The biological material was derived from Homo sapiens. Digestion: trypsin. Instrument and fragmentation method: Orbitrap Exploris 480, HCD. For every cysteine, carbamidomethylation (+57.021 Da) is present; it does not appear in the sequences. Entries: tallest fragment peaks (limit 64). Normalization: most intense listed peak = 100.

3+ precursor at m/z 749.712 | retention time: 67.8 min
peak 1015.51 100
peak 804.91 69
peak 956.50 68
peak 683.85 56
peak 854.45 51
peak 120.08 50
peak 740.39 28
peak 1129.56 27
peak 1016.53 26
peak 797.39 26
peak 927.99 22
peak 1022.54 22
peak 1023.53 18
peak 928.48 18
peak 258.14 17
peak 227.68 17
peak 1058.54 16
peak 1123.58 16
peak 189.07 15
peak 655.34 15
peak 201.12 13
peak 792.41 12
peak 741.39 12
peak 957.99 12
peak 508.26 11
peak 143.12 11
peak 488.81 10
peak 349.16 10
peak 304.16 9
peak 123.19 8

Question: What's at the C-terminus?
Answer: That is arginine (R).

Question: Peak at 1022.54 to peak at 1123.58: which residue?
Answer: The gap comes to 101.04. The residue that fits is threonine (T), residue mass 101.05.

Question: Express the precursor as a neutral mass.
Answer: 2246.114 Da, the result of (m/z minus 1.00728) times 3.

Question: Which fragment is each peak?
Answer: 804.91 (y15²⁺), 956.50 (y18²⁺), 683.85 (y13²⁺), 854.45 (y16²⁺), 120.08 (immonium F), 740.39 (y14²⁺), 797.39 (y7), 927.99 (y17²⁺), 1022.54 (y9), 258.14 (int(IGS)), 1058.54 (y20²⁺), 1123.58 (y10), 189.07 (b2), 655.34 (y12²⁺), 201.12 (int(VT))

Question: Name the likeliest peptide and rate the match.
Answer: MGFGFVEIGSVTPKPQEGNPR (very high)

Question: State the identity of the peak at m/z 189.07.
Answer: Peak at m/z 189.07, assigned b2: the first 2 residues (MG), charge 1+.

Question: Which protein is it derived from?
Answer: Dihydroorotate dehydrogenase (quinone), mitochondrial (DHODH, Q02127), residues 110 to 130.

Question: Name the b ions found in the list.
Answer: b2.